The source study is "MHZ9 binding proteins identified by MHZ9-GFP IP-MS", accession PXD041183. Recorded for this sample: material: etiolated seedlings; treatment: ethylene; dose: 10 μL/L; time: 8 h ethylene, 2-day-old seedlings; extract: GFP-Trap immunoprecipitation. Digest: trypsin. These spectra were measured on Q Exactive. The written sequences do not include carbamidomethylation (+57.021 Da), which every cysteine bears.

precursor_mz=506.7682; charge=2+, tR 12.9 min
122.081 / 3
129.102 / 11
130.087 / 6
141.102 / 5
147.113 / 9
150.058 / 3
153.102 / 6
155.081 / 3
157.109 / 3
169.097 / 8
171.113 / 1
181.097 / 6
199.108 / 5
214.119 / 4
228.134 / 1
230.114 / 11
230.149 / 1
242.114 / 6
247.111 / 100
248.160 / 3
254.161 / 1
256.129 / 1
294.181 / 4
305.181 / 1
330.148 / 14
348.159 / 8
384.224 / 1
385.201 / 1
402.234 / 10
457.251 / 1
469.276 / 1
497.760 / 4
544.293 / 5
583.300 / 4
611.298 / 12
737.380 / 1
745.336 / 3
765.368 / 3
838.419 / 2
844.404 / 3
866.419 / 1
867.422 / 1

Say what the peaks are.
m/z 147.113: y1 +K
m/z 248.160: y2 +T
m/z 305.181: y3 +G
m/z 402.234: y4 +P
m/z 254.161: b2 +RP
m/z 385.201: b3 +M
m/z 611.298: b5 +PE
m/z 765.368: b7 +PG
m/z 866.419: b8 +T
m/z 129.102: y1-H2O
m/z 130.087: y1-NH3
m/z 230.149: y2-H2O
m/z 384.224: y4-H2O
m/z 838.419: y8-H2O
m/z 583.300: a5
m/z 737.380: a7
m/z 497.760: precursor-H2O++
m/z 256.129: internal PGT

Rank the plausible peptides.
RPMPEPGTK
Estimated confidence: very strong
Next best: none